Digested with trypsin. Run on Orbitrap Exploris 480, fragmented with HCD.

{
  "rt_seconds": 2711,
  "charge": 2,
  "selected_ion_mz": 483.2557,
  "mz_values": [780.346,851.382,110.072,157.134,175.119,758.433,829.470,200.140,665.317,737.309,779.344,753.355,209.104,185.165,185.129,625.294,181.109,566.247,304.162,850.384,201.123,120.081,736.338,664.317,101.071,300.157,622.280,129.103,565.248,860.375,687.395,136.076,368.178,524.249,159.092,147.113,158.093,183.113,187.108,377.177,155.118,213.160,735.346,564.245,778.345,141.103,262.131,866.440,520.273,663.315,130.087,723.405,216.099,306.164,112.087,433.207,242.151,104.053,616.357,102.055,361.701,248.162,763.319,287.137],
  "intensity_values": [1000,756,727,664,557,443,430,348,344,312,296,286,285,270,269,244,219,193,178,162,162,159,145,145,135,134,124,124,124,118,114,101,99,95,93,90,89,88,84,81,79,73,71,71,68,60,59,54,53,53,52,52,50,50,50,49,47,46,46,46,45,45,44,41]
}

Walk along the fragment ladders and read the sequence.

Precursor: m/z 483.2557; charge: 2+; neutral mass: 964.497 Da.

y series, C-terminal end first, starting from the mass of water plus a proton (19.018):
y1 175.119: +156.101 = R
y3 377.177: +202.058 = perhaps A + M, or D + S (order unknown)
y4 524.249: +147.072 = F
y5 625.294: +101.045 = T
y6 753.355: +128.061 = Q
y7 866.440: +113.085 = L/I
Delta (MH+ - last y): 99.06 = V

From these steps alone: VLQTF[202.058]R. L stands for leucine or isoleucine, which have the same mass.

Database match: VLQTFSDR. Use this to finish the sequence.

202.058 Da is SD, whose residues add up to 202.059.
The peptide's calculated mass is 964.498 Da.

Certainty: secure
Assigned peaks: immonium Q = 101.071, immonium R-NH3 = 112.087, immonium F = 120.081, y1-NH3+ = 158.093, y1+ = 175.119, a2+ = 185.165, b2+ = 213.160, y6-H2O++ = 368.178, y3+ = 377.177, y4+ = 524.249, y5+ = 625.294, y6-H2O+ = 735.346, y6+ = 753.355, y7+ = 866.440
Likely interfering peptide: IADVMEER [z=2] - b2+ = 185.129, b3+ = 300.157, y2+ = 304.162, y3+ = 433.207, y4+ = 564.245, y5+ = 663.315, y6+ = 778.345